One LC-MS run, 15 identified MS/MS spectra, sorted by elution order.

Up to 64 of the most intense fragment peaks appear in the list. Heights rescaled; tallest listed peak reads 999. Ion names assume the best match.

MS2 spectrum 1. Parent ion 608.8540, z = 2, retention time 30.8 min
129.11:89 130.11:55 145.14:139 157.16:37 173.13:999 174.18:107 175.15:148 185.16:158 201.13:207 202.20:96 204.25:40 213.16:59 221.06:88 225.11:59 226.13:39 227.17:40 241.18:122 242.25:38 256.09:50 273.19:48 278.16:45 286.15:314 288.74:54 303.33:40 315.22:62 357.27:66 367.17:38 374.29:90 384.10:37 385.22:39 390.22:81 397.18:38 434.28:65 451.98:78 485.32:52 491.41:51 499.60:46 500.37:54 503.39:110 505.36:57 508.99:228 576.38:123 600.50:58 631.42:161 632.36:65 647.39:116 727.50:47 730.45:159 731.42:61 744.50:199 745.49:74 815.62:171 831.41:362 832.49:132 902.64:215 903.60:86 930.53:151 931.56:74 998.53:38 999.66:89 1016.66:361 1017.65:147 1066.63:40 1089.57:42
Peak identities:
- 175.15: y1 +R
- 303.33: y2 +K
- 390.22: y3 +S
- 503.39: y4 +L
- 631.42: y5 +Q
- 744.50: y6 +L
- 815.62: y7 +A
- 902.64: y8 +S
- 451.98: y8^2+
- 1016.66: y9 +N
- 508.99: y9^2+
- 201.13: b2 +SI
- 315.22: b3 +N
- 157.16: y1-H2O
- 286.15: y2-NH3
- 485.32: y4-H2O
- 727.50: y6-NH3
- 998.53: y9-H2O
- 999.66: y9-NH3
- 385.22: b4-NH3
- 173.13: a2
- 374.29: a4
- 632.36: y5 iso1
- 745.49: y6 iso1
- 903.60: y8 iso1
- 1017.65: y9 iso1
Leading candidate: SINSALQLSKR
Reliability: 99%
Error: -0.1 ppm | Cleavages seen: 9 of 10 | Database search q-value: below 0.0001 | Protein's organism: Mycolicibacterium smegmatis

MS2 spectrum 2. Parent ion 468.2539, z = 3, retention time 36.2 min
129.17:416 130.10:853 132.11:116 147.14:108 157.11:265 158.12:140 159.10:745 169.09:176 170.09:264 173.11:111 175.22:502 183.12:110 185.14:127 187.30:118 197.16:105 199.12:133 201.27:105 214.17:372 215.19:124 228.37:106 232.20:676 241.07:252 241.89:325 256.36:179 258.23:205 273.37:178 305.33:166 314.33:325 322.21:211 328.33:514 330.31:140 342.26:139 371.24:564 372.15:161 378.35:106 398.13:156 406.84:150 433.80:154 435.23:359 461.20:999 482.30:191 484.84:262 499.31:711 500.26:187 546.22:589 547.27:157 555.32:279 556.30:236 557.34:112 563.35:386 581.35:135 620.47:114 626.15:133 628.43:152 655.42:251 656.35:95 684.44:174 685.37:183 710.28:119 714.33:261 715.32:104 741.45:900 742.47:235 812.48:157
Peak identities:
- 175.22: y1 +R
- 322.21: y2 +M[+15.9949]
- 435.23: y3 +I
- 563.35: y4 +Q
- 482.30: y8^2+
- 555.32: b5
- 684.44: b6 +E
- 741.45: b7 +G
- 371.24: b7^2+
- 484.84: b9^2+ +VQ
- 157.11: y1-H2O
- 742.47: b7 iso1
Leading candidate: LGRLDEGVQIM[+15.9949]R
Reliability: 99%
Error: +0.0 ppm | Cleavages seen: 8 of 11 | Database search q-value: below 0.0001 | Protein's organism: Mycolicibacterium smegmatis

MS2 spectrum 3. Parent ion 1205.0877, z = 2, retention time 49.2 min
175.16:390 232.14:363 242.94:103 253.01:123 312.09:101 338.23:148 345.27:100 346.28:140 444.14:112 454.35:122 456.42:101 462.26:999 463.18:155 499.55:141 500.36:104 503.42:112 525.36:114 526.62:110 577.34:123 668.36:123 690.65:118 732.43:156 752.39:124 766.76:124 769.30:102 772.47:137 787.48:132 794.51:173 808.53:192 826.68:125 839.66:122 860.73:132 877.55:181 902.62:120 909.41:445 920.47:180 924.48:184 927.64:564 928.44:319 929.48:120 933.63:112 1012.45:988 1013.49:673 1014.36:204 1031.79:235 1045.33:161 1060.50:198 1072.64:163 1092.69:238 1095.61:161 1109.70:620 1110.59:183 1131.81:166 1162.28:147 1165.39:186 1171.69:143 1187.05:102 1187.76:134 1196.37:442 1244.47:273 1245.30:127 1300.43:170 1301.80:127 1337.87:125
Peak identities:
- 175.16: y1 +R
- 462.26: y4 +TGE
- 577.34: y5 +D
- 924.48: y8 +YAI
- 1109.70: y10 +GK
- 1337.87: y12 +ID
- 808.53: y14^2+ +DY
- 920.47: y16^2+ +SH
- 794.51: b8
- 909.41: b9 +D
- 1072.64: b10 +Y
- 1196.37: precursor-H2O^2+
- 463.18: y4 iso1
- 1110.59: y10 iso1
Leading candidate: LASGQLSHDYIDGKYAIDTGER
Reliability: 90%
Error: +0.0 ppm | Cleavages seen: 9 of 21 | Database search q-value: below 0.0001 | Protein's organism: Mycolicibacterium smegmatis

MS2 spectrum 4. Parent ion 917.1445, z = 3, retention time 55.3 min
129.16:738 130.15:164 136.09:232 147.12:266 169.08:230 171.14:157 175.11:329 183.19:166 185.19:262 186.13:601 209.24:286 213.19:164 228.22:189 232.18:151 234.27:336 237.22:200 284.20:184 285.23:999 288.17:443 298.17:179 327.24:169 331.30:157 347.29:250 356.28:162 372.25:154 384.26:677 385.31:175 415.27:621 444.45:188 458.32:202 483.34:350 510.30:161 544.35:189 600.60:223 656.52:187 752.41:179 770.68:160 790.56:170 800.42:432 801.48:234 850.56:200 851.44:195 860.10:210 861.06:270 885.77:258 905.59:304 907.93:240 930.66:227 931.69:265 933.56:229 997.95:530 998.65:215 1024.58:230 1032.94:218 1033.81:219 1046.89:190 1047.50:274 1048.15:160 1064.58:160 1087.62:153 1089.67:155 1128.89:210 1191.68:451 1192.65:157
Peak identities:
- 147.12: y1 +K
- 752.41: y7
- 1191.68: y12
- 384.26: b4
- 790.56: b8
- 444.45: b9^2+ +P
- 1087.62: b11 +AE
- 544.35: b11^2+
- 129.16: y1-H2O
- 288.17: y3-NH3
- 356.28: a4
- 905.59: b19-H2O^2+ or y9-NH3
- 385.31: b4 iso1
- 1192.65: y12 iso1
Leading candidate: TGKPGHVLPAEIAESAPTAGLMQTSSAK
Reliability: 90%
Error: +0.0 ppm | Cleavages seen: 7 of 27 | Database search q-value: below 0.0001 | Protein's organism: Mycolicibacterium smegmatis

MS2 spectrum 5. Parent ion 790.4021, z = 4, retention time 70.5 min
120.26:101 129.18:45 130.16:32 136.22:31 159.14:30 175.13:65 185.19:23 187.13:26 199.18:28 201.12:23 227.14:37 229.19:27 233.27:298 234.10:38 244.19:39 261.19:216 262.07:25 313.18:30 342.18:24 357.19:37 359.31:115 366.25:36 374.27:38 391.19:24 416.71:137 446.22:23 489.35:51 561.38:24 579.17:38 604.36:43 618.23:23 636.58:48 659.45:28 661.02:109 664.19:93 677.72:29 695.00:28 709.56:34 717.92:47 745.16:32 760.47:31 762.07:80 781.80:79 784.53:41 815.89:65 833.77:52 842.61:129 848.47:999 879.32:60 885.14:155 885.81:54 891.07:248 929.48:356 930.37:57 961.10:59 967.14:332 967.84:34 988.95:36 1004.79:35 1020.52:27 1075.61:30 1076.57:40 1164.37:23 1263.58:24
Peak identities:
- 175.13: y1 +R
- 359.31: y6^2+
- 416.71: y7^2+ +D
- 661.02: y11^2+
- 848.47: y23^3+
- 891.07: y24^3+ +Q
- 929.48: y25^3+ +D
- 967.14: y26^3+ +L
- 261.19: b2 +FL
- 374.27: b3 +L
- 489.35: b4 +D
- 233.27: a2
- 120.26: immonium F
Leading candidate: FLLDQPTTSAGRHPDSDIFLDDVTVSRR
Reliability: 99%
Error: +0.0 ppm | Cleavages seen: 8 of 27 | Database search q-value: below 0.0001 | Protein's organism: Mycolicibacterium smegmatis

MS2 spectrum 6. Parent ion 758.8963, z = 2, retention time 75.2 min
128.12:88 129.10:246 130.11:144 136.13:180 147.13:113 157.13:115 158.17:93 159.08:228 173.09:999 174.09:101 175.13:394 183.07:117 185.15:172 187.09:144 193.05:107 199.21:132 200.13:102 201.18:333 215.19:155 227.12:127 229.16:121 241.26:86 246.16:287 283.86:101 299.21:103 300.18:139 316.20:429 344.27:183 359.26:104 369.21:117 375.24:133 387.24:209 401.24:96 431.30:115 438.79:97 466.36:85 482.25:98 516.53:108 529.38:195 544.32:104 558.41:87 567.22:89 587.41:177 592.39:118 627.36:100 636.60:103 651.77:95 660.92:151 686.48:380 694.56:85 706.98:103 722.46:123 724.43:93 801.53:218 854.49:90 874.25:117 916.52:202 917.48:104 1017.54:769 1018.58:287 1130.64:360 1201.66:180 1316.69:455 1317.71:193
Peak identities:
- 175.13: y1 +R
- 246.16: y2 +A
- 375.24: y3 +E
- 587.41: y5 +LV
- 686.48: y6 +V
- 801.53: y7 +D
- 401.24: y7^2+
- 916.52: y8 +D
- 1017.54: y9 +T
- 1130.64: y10 +L
- 1201.66: y11 +A
- 1316.69: y12 +D
- 201.18: b2 +TV
- 316.20: b3 +D
- 387.24: b4 +A
- 157.13: y1-H2O
- 229.16: y2-NH3
- 183.07: b2-H2O
- 369.21: b4-H2O
- 482.25: b5-H2O
- 173.09: a2
- 359.26: a4
- 917.48: y8 iso1
- 1018.58: y9 iso1
- 1317.71: y12 iso1
Leading candidate: TVDALTDDVLVEAR
Reliability: 99%
Error: -0.0 ppm | Cleavages seen: 11 of 13 | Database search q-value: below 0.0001 | Protein's organism: Mycolicibacterium smegmatis

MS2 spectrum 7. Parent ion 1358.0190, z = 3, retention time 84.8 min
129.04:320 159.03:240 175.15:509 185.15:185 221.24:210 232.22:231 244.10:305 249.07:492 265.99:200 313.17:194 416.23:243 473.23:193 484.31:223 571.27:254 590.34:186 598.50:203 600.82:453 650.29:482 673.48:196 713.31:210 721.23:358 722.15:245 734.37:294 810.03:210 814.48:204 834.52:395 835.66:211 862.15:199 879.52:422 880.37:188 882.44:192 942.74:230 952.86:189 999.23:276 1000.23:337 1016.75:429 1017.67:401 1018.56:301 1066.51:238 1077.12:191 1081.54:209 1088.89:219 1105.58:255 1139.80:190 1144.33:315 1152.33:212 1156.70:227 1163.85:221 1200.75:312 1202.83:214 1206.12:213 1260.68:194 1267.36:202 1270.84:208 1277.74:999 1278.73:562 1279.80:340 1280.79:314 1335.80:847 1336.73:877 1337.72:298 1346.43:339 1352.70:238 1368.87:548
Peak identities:
- 175.15: y1 +R
- 416.23: y4 +VAA
- 879.52: y8
- 1016.75: y9 +H
- 1200.75: y11 +PS
- 600.82: y11^2+
- 1267.36: y24^2+
- 713.31: b13^2+
- 1077.12: y20-H2O^2+
- 880.37: y8 iso1
Leading candidate: QHSENAALIAEFLDGHPAVQTVLYPGLPSHPNHDVAAR
Reliability: 90%
Error: +0.0 ppm | Cleavages seen: 7 of 37 | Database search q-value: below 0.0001 | Protein's organism: Mycolicibacterium smegmatis

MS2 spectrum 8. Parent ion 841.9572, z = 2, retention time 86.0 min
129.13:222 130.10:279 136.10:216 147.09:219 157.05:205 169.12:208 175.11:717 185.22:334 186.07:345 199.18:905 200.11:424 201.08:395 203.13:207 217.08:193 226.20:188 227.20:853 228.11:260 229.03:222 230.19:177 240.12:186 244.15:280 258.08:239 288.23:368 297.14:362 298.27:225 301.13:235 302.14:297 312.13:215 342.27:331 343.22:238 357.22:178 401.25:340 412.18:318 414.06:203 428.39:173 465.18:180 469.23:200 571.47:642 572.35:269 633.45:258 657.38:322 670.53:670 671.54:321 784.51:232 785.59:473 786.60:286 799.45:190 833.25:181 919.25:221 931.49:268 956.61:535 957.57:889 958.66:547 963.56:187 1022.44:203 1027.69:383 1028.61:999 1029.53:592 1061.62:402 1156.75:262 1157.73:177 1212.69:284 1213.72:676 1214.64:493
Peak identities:
- 175.11: y1 +R
- 244.15: b3 +SVG
- 1156.75: b13
- 157.05: y1-H2O
- 169.12: b2-H2O
- 226.20: b3-H2O
- 657.38: a8
- 343.22: y3 or b4
- 833.25: precursor-H2O^2+
- 1157.73: b13 iso1
Leading candidate: SVGVDGGLSDAVVALPAR
Reliability: 90%
Error: -0.0 ppm | Cleavages seen: 3 of 17 | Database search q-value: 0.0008 | Protein's organism: Mycolicibacterium smegmatis

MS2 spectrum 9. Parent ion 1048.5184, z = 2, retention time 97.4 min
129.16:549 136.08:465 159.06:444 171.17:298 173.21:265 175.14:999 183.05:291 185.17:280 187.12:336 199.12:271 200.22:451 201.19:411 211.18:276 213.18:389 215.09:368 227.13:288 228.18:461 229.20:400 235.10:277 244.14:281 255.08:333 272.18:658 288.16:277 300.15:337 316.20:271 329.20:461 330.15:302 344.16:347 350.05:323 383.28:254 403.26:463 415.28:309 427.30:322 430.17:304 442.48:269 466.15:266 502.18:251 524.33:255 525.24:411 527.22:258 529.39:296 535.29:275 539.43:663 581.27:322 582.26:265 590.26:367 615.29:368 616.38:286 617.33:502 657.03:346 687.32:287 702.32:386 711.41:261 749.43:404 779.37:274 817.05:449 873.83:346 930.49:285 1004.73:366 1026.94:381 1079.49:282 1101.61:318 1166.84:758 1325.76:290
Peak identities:
- 175.14: y1 +R
- 329.20: y3 +GP
- 442.48: y4 +L
- 539.43: y5 +P
- 749.43: y7 +PI
- 1079.49: y10 +ENS
- 171.17: b2 +AV
- 502.18: b5 +TDD
- 930.49: b8 +EWL
- 244.14: a3
- 272.18: y2 or b3
- 159.06: immonium W
Leading candidate: AVTDDEWLSENSPIPLGPR
Reliability: 99%
Error: +0.0 ppm | Cleavages seen: 9 of 18 | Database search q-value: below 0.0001 | Protein's organism: Mycolicibacterium smegmatis

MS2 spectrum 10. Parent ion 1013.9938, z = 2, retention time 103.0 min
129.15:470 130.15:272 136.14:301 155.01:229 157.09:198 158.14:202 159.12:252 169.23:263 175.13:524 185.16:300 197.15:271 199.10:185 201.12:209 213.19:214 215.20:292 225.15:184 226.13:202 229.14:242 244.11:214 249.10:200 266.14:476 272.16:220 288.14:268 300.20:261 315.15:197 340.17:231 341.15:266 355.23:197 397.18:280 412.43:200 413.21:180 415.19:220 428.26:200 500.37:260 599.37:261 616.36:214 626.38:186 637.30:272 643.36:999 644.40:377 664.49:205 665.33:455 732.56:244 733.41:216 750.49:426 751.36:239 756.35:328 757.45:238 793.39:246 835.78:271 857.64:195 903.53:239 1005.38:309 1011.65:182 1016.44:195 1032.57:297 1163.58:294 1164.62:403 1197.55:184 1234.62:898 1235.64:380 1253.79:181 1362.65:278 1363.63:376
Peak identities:
- 175.13: y1 +R
- 643.36: y5
- 756.35: y6 +L
- 903.53: y7 +F
- 1032.57: y8 +E
- 1163.58: y9 +M
- 1234.62: y10 +A
- 1362.65: y11 +Q
- 750.49: y12^2+ +H
- 415.19: b4
- 665.33: b6 +IH
- 793.39: b7 +Q
- 157.09: y1-H2O
- 158.14: y1-NH3
- 272.16: y2-NH3
- 626.38: y5-NH3
- 225.15: b2-H2O
- 340.17: b3-H2O
- 397.18: b4-H2O
- 215.20: a2
- 500.37: a5
- 637.30: a6
- 1005.38: precursor-H2O^2+
- 159.12: immonium W
- 644.40: y5 iso1
- 1235.64: y10 iso1
Leading candidate: ELDGIHQAMEFLPWANR
Reliability: 99%
Error: -0.0 ppm | Cleavages seen: 10 of 16 | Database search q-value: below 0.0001 | Protein's organism: Mycolicibacterium smegmatis

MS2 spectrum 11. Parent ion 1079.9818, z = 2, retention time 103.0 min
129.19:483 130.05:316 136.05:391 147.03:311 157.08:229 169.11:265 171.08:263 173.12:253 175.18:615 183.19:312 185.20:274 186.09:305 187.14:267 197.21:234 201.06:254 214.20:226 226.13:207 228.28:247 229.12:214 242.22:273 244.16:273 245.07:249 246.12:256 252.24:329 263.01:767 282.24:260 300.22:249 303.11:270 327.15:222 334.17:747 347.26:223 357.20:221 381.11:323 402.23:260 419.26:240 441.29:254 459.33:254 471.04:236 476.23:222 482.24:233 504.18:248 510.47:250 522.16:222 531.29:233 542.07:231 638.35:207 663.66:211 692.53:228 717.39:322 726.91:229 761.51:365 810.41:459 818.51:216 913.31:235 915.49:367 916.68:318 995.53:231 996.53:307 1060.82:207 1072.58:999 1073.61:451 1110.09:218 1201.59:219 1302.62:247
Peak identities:
- 147.03: y1 +K
- 246.12: y2 +V
- 347.26: y3 +T
- 638.35: y6 +GSF
- 810.41: y8 +GD
- 996.53: y9 +W
- 263.01: b2 +FD
- 334.17: b3 +A
- 504.18: b5 +LG
- 129.19: y1-H2O
- 419.26: a4
- 476.23: a5
Leading candidate: FDALGLGDSDGDWGDGSFTVK
Reliability: 90%
Error: -0.0 ppm | Cleavages seen: 9 of 20 | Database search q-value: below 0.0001 | Protein's organism: Mycolicibacterium smegmatis

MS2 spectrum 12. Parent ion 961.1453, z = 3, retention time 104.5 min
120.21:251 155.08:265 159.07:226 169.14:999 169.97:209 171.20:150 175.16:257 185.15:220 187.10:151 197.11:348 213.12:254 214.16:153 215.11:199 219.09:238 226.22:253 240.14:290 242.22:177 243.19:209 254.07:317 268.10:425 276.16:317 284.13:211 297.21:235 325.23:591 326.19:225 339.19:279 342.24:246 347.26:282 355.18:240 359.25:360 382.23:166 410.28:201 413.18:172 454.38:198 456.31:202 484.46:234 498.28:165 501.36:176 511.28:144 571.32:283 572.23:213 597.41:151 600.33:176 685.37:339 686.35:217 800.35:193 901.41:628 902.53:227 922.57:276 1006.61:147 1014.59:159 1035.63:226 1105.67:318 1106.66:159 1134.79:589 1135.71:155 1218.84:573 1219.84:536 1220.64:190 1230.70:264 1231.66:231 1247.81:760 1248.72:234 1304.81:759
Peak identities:
- 175.16: y1 +R
- 359.25: y3 +IA
- 571.32: y5 +PD
- 685.37: y6 +N
- 800.35: y7 +D
- 901.41: y8 +T
- 1230.70: y11 +DTI
- 243.19: b2 +EL
- 342.24: b3 +V
- 413.18: b4 +A
- 597.41: b6 +AL
- 215.11: a2
- 456.31: y4-H2O or a5
- 1014.59: y9 or y19^2+
- 159.07: immonium W
- 902.53: y8 iso1
- 1231.66: y11 iso1
Leading candidate: ELVAALQETGWDPAAVDTITDNPDIAR
Reliability: 99%
Error: -0.0 ppm | Cleavages seen: 11 of 26 | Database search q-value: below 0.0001 | Protein's organism: Mycolicibacterium smegmatis

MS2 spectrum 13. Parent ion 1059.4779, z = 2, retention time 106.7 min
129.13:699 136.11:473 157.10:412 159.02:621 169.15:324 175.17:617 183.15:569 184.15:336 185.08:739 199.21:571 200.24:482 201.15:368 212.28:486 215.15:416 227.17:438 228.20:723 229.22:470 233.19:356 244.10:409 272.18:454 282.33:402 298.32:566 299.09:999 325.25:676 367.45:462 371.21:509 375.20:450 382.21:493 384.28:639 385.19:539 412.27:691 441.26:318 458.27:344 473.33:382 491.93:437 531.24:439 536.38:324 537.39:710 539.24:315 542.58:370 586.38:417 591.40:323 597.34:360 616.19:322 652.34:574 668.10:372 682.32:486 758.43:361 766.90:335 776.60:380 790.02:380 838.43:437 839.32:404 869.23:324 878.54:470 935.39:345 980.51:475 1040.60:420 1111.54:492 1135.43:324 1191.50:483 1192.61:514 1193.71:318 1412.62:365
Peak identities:
- 537.39: y4
- 652.34: y5 +D
- 838.43: y7 +AD
- 980.51: y9 +AA
- 1111.54: y10 +M
- 1412.62: y13 +SDV
- 185.08: b2 +SP
- 299.09: b3 +N
- 412.27: b4 +I
- 129.13: y1-H2O
- 157.10: a2
Leading candidate: SPNIFFSDVMAAADDFQDK
Reliability: 99%
Error: +0.0 ppm | Cleavages seen: 9 of 18 | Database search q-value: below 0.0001 | Protein's organism: Mycolicibacterium smegmatis

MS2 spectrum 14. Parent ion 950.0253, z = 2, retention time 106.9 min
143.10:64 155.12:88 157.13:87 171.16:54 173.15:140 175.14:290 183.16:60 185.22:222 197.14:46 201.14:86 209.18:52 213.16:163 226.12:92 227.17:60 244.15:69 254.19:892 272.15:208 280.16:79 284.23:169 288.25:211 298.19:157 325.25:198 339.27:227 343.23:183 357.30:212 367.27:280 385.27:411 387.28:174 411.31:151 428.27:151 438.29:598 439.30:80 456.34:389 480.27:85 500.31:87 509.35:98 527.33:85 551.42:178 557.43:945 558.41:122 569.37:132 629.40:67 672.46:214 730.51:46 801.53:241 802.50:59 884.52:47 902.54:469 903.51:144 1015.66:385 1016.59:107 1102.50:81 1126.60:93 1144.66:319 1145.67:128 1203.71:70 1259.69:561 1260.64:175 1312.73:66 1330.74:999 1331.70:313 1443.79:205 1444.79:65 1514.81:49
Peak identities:
- 175.14: y1 +R
- 288.25: y2 +L
- 387.28: y3 +V
- 500.31: y4 +L
- 557.43: y5 +G
- 672.46: y6 +D
- 801.53: y7 +E
- 902.54: y8 +T
- 1015.66: y9 +L
- 1144.66: y10 +E
- 1259.69: y11 +D
- 1330.74: y12 +A
- 1443.79: y13 +I
- 1514.81: y14 +A
- 173.15: b2 +AT
- 272.15: b3 +V
- 385.27: b4 +L
- 456.34: b5 +A
- 569.37: b6 +I
- 157.13: y1-H2O
- 1126.60: y10-H2O
- 1312.73: y12-H2O
- 155.12: b2-H2O
- 254.19: b3-H2O
- 367.27: b4-H2O
- 438.29: b5-H2O
- 551.42: b6-H2O
- 244.15: a3
- 357.30: a4
- 428.27: a5
- 558.41: y5 iso1
- 802.50: y7 iso1
- 903.51: y8 iso1
- 1016.59: y9 iso1
- 1145.67: y10 iso1
- 1260.64: y11 iso1
- 1331.70: y12 iso1
- 1444.79: y13 iso1
Leading candidate: ATVLAIADELTEDGLVLR
Reliability: 99%
Error: -0.0 ppm | Cleavages seen: 16 of 17 | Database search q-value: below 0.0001 | Protein's organism: Mycolicibacterium smegmatis

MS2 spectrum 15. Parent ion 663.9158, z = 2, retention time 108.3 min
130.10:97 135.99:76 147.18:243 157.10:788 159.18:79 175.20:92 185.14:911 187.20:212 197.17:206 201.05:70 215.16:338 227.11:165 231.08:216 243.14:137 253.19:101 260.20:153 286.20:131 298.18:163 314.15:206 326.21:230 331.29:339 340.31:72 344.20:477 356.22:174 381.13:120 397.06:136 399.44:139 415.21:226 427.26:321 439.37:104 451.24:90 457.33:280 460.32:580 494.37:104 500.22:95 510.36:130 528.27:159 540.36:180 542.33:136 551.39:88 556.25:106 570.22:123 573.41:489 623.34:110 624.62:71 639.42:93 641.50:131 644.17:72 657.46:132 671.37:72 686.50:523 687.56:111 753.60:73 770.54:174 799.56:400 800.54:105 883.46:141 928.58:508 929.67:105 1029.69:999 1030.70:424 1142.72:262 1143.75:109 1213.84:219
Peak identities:
- 147.18: y1 +K
- 260.20: y2 +L
- 331.29: y3 +A
- 460.32: y4 +E
- 573.41: y5 +I
- 686.50: y6 +L
- 344.20: y6^2+
- 799.56: y7 +L
- 928.58: y8 +E
- 1029.69: y9 +T
- 1142.72: y10 +I
- 1213.84: y11 +A
- 185.14: b2 +LA
- 298.18: b3 +I
- 399.44: b4 +T
- 528.27: b5 +E
- 641.50: b6 +L
- 130.10: y1-NH3
- 243.14: y2-NH3
- 510.36: b5-H2O
- 623.34: b6-H2O
- 157.10: a2
- 687.56: y6 iso1
- 800.54: y7 iso1
- 929.67: y8 iso1
- 1030.70: y9 iso1
- 1143.75: y10 iso1
Leading candidate: LAITELLIEALK
Reliability: 99%
Error: +0.0 ppm | Cleavages seen: 11 of 11 | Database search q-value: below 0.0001

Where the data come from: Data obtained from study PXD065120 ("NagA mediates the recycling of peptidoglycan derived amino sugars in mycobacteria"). The sample was taken from Mycolicibacterium smegmatis. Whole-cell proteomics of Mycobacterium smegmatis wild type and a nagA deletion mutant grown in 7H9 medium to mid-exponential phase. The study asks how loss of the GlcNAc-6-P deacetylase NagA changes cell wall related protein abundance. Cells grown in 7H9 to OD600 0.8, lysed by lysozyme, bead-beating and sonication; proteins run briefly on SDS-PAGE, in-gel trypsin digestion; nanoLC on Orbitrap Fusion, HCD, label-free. Recorded for this sample: material: whole cells; medium: Middlebrook 7H9; time: mid-exponential phase (OD600 0.8); genotype: wild type. Proteolytic enzyme: trypsin. MS/MS acquired on Orbitrap Fusion. Low-resolution MS/MS; allow 0.5 m/z on fragment masses.